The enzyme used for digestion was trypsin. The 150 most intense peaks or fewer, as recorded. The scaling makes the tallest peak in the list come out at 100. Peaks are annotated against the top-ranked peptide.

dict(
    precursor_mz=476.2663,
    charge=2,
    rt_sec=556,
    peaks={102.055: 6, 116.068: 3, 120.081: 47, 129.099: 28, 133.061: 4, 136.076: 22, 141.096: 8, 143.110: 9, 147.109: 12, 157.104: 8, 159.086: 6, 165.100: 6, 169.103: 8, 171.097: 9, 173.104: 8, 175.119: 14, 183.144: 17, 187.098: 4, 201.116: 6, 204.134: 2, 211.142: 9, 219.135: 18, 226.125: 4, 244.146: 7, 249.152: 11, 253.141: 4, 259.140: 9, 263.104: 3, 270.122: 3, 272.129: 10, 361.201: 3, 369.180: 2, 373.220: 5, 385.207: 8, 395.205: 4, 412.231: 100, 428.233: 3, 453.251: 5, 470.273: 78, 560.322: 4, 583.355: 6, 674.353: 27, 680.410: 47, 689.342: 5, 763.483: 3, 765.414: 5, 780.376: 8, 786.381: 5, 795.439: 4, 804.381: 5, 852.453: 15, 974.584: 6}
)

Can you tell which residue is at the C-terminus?
Arginine [R].

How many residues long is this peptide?
Peptide length = 9 residues.

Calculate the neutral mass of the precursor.
M = (m/z − 1.00728) × 2 = 950.518 Da.

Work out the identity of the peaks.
[(175.12, "y1 +R"), (373.22, "y3 +PT"), (470.27, "y4 +P"), (583.36, "y5 +L"), (680.41, "y6 +P"), (795.44, "y7 +D"), (852.45, "y8 +G"), (272.13, "b3 +VGD"), (369.18, "b4 +P"), (259.14, "y2-NH3"), (453.25, "y4-NH3")]

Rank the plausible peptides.
VGDPLPPTR
Certainty: very high

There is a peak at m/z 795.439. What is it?
Peak at m/z 795.439, assigned y7: the last 7 residues (DPLPPTR), charge 1+.

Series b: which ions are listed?
b3 and b4.

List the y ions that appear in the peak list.
y1, y3, y4, y5, y6, y7 and y8.